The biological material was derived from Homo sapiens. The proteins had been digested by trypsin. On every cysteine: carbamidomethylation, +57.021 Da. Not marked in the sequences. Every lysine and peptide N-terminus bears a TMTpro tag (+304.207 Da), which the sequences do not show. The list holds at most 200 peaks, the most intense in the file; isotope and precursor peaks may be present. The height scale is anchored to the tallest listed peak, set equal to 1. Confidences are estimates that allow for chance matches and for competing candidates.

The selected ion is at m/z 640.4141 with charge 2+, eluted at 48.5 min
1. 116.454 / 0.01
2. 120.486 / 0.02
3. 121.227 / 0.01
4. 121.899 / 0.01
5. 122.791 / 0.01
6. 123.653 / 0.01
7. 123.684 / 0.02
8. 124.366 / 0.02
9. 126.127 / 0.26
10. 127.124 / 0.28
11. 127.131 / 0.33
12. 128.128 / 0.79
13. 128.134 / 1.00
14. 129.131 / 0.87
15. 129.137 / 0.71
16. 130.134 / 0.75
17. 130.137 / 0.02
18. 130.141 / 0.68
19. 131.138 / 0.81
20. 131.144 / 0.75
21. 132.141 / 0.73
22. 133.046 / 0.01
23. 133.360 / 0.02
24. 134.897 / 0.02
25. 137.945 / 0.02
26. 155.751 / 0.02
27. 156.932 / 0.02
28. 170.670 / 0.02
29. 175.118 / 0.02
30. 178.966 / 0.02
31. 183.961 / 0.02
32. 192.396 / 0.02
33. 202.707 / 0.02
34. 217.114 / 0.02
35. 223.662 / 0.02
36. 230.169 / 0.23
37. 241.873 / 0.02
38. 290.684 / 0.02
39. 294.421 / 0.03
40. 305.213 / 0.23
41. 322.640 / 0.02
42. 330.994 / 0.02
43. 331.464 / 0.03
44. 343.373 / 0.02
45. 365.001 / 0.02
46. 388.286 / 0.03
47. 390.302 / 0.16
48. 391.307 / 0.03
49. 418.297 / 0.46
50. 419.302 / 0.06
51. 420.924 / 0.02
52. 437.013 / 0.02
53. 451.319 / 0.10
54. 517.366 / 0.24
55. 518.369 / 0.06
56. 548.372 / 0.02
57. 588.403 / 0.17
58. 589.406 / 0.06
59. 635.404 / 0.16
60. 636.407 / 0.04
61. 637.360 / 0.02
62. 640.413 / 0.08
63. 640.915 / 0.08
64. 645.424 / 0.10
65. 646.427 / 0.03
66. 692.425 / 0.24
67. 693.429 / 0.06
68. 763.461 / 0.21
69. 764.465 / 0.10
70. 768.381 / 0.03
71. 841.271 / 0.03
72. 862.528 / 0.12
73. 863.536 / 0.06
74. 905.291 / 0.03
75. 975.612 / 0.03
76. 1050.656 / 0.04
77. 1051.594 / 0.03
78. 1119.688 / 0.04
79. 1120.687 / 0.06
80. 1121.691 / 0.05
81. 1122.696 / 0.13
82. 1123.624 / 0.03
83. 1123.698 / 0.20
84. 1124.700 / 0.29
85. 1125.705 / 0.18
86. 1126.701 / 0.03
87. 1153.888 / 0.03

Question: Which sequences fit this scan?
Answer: LVAGPSK, high, 95%

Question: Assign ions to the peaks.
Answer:
126.127 → reporter
127.124 → reporter
127.131 → reporter
128.128 → reporter
128.134 → reporter
129.131 → reporter
129.137 → reporter
130.134 → reporter
130.137 → reporter
130.141 → reporter
131.138 → reporter
131.144 → reporter
132.141 → reporter
305.213 → cleaved tag
390.302 → a1
391.307 → a1 13C
418.297 → b1
419.302 → b1 13C
451.319 → y1
517.366 → b2
518.369 → b2 13C
588.403 → b3
589.406 → b3 13C
635.404 → y3
636.407 → y3 13C
640.413 → p^2
640.915 → p^2 13C
645.424 → b4
646.427 → b4 13C
692.425 → y4
693.429 → y4 13C
763.461 → y5
764.465 → y5 13C
862.528 → y6
863.536 → y6 13C

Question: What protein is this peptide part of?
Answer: Soluble scavenger receptor cysteine-rich domain-containing protein SSC5D (SSC5D, A1L4H1), residues 469 to 475.